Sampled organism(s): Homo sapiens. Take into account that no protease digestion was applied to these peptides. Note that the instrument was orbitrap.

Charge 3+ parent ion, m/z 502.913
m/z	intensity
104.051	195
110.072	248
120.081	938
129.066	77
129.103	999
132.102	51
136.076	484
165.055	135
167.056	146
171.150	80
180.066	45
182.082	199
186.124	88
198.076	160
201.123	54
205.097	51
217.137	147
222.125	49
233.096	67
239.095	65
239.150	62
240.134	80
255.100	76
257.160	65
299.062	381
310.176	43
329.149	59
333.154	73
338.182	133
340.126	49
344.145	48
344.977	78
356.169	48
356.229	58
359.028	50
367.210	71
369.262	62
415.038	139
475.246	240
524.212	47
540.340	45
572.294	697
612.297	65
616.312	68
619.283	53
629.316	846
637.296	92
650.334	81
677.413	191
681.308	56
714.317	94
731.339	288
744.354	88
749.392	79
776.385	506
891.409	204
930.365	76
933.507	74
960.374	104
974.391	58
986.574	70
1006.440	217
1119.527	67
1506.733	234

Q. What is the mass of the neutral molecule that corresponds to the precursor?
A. By the relation M = (m/z − 1.00728) × 3, M is 1505.717 Da.

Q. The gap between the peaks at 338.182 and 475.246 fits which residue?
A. The peaks are 137.064 apart, matching histidine (H) with residue mass 137.059.

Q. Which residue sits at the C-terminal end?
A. Tyrosine, i.e. Y.

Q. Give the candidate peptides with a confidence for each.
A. KQMLDDFGPHRY
Probability: 99%

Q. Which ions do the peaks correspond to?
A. F immonium (120.081), y5 (629.316), y4 (572.294), y6 (776.385), Y immonium (136.076), b6 (731.339), H immonium (110.072), y3 (475.246), y8 (1006.440), y7 (891.409), y1 (182.082), M immonium (104.051), y2 (338.182), b6-NH3 (714.317), b2-NH3 (240.134), b5 (616.312), y9 (1119.527), b2 (257.160), b2-H2O (239.150), y11-NH3²⁺ (681.308), int. FG (205.097), int. LDD (344.145)

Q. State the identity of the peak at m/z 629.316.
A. At m/z 629.316: y5, corresponding to the last 5 residues (GPHRY), charge 1+.